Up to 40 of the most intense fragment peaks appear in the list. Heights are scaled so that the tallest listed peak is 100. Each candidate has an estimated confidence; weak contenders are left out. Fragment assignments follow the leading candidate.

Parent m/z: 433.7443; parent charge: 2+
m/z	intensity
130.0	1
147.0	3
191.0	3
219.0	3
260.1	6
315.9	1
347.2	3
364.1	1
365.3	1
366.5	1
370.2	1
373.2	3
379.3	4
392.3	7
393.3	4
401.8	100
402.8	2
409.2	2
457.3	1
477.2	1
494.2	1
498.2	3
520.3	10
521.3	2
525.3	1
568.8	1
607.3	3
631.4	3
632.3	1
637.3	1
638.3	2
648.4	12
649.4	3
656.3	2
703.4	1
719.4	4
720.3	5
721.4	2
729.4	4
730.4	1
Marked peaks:
- 147.0: y1 +K
- 260.1: y2 +L
- 373.2: y3 +L
- 520.3: y4 +F
- 648.4: y5 +Q
- 719.4: y6 +A
- 219.0: b2 +M(+15.99)A
- 347.2: b3 +Q
- 607.3: b5 +FL
- 720.3: b6 +L
- 631.4: y5-NH3
- 191.0: a2
- 521.3: y4 isotope
- 632.3: y5-NH3 isotope
- 649.4: y5 isotope
- 721.4: b6 isotope
Putative peptide: M(+15.99)AQFLLK - 0.99
Mods: oxidation on M1
Chemical formula: C40H67N9O10S
Calculated mass: 865.4732 Da
Bond coverage: 6 of 6
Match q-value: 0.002
Organism: Mesomycoplasma hyopneumoniae
Neutral mass: 865.474 Da

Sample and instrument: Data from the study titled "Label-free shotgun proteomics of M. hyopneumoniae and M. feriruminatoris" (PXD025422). Species listed for the study: Mesomycoplasma hyopneumoniae 232 and Mycoplasma feriruminatoris. The sample: strain: 232; material: cells; medium: Hayflick medium without glucose with 0.5% sodium pyruvate; time: 48 h growth. Proteins were digested with trypsin. Instrument: LTQ Orbitrap Velos, CID. The fragment scans are low resolution (about ±0.5 m/z).